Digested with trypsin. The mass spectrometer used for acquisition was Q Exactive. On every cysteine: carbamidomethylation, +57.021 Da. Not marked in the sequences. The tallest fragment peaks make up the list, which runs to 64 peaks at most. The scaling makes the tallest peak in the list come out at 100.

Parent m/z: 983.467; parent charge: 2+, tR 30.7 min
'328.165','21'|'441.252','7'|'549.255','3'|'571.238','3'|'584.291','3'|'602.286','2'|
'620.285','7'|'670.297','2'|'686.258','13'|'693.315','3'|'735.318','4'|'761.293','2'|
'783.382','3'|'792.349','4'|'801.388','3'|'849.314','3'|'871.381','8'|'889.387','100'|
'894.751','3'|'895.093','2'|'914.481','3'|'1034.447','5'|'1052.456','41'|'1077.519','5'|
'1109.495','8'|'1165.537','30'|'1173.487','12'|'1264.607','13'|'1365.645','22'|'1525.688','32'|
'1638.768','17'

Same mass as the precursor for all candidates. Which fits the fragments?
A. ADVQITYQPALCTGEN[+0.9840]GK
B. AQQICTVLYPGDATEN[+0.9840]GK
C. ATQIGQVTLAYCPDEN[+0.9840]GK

B, i.e. AQQICTVLYPGDATEN[+0.9840]GK.

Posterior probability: 90%
Interpreted peaks: 328.165 [b3]; 441.252 [b4]; 549.255 [y5]; 571.238 [PGDATE internal]; 602.286 [y6-H2O]; 620.285 [y6]; 735.318 [y7]; 783.382 [b7-H2O]; 792.349 [y8]; 801.388 [b7]; 871.381 [y9-H2O]; 889.387 [y9]; 914.481 [b8]; 1034.447 [y10-H2O]; 1052.456 [y10]; 1077.519 [b9]; 1165.537 [y11]; 1264.607 [y12]; 1365.645 [y13]; 1525.688 [y14]; 1638.768 [y15]